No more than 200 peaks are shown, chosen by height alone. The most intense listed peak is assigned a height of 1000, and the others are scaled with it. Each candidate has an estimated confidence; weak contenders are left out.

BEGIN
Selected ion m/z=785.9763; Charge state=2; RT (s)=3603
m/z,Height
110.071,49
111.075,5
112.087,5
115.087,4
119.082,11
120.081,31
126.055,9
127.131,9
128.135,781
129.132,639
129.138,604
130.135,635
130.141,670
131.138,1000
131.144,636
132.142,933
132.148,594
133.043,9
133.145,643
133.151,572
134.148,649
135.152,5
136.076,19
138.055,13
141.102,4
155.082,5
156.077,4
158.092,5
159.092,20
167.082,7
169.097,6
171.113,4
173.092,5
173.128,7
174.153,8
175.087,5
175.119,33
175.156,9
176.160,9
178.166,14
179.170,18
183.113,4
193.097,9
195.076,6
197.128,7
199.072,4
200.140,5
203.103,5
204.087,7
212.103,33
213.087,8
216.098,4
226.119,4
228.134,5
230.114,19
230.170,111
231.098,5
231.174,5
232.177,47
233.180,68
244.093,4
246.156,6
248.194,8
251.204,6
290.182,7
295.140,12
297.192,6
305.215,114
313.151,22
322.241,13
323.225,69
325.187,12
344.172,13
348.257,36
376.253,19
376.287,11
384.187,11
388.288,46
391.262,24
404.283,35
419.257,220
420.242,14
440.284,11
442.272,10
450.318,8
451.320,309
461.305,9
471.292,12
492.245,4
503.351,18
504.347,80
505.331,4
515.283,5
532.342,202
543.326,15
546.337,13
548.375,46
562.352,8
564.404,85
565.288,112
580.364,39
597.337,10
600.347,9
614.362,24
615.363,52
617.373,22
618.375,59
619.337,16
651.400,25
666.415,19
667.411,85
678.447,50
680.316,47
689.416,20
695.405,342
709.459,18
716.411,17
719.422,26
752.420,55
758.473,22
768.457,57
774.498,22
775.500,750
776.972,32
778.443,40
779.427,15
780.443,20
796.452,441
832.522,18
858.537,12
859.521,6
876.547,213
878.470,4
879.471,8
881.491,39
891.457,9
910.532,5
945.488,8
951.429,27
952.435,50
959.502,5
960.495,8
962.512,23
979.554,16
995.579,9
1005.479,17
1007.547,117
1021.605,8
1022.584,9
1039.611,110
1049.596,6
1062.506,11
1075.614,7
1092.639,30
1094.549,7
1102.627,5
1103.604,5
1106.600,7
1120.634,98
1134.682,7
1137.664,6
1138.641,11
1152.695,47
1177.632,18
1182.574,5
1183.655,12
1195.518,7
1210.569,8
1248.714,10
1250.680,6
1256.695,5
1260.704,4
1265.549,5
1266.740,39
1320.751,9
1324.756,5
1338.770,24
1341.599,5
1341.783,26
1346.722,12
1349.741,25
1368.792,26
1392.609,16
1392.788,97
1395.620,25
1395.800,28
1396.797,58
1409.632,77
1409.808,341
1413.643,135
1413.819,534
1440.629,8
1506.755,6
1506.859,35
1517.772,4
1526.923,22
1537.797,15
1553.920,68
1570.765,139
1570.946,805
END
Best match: [TMTpro]-NLYTPNIK[TMTpro] (99%)
Modified residues: a TMTpro tag on the N-terminus and a TMTpro tag on K8
Precursor mass error: +0.3 ppm
Share of listed intensity explained: 77%
From protein: Protein TANC2 (Tanc2, F1LTE0)
Position in protein: 857-864
Species: Rattus norvegicus
Precursor neutral mass: 1569.938 Da
Interpreted peaks: y1 451.320, y2 564.404, y3 678.447, y4 775.500, y5 876.547, y6 1039.611, y7 1152.695, b1 419.257, b2 532.342, b3 695.405, b4 796.452, b6 1007.547, b7 1120.634, y4-NH3 758.473, y5-H2O 858.537, y5-NH3 859.521, y6-H2O 1021.605, y6-NH3 1022.584, y7-H2O 1134.682, b4-H2O 778.443, b4-NH3 779.427, b7-H2O 1102.627, b7-NH3 1103.604, a1 391.262, a2 504.347, a3 667.411, a4 768.457, a6 979.554, a7 1092.639, precursor-H2O++ 776.972, precursor 1570.946, internal NI-CO 200.140, internal PN 212.103, internal NI 228.134, internal TPN-H2O 295.140, internal TPN 313.151, internal PNI 325.187, immonium Y 136.076, cleaved tag 305.215, tag reporter 127.131, tag reporter 128.135, tag reporter 129.132, tag reporter 129.138, tag reporter 130.135, tag reporter 130.141, tag reporter 131.138, tag reporter 131.144, tag reporter 132.142, tag reporter 132.148, tag reporter 133.145, tag reporter 133.151, tag reporter 134.148, tag reporter 135.152

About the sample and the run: The sample was obtained from Rattus norvegicus. enzyme=trypsin. Tandem mass spectra were obtained on Q Exactive HF.